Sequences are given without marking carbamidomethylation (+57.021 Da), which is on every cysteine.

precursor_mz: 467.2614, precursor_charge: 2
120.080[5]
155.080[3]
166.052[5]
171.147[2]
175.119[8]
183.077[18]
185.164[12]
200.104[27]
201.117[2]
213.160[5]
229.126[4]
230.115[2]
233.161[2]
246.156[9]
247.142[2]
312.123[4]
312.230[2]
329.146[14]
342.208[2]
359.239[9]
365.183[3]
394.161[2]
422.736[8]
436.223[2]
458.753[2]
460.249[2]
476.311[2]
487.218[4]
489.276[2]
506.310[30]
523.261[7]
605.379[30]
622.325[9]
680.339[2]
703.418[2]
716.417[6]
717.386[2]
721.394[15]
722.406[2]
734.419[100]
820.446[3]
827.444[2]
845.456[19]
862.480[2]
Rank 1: AQEVFLAR 99%
Modified residues: none
Mass error: +0.3 ppm
Intensity explained: 76%
Cleavages seen: 7 of 7
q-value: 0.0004
Measured neutral mass: 932.508 Da
Peaks accounted for:
120.080[5] immonium F
155.080[3] n/a
166.052[5] n/a
171.147[2] n/a
175.119[8] y1+
183.077[18] b2-NH3+
185.164[12] n/a
200.104[27] b2+
201.117[2] n/a
213.160[5] n/a
229.126[4] y2-NH3+
230.115[2] n/a
233.161[2] n/a
246.156[9] y2+
247.142[2] n/a
312.123[4] b3-NH3+
312.230[2] n/a
329.146[14] b3+
342.208[2] n/a
359.239[9] y3+
365.183[3] n/a
394.161[2] n/a
422.736[8] y7-H2O++
436.223[2] n/a
458.753[2] prec-NH3++
460.249[2] n/a
476.311[2] n/a
487.218[4] n/a
489.276[2] y4-NH3+
506.310[30] y4+
523.261[7] n/a
605.379[30] y5+
622.325[9] n/a
680.339[2] n/a
703.418[2] n/a
716.417[6] y6-H2O+
717.386[2] y6-NH3+
721.394[15] n/a
722.406[2] n/a
734.419[100] y6+
820.446[3] n/a
827.444[2] n/a
845.456[19] y7-NH3+
862.480[2] y7+

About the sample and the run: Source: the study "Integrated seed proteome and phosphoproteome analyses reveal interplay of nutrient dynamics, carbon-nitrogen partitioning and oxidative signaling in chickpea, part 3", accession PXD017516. Species of origin: Cicer arietinum. Proteins were digested with trypsin. These spectra were measured on TripleTOF 6600.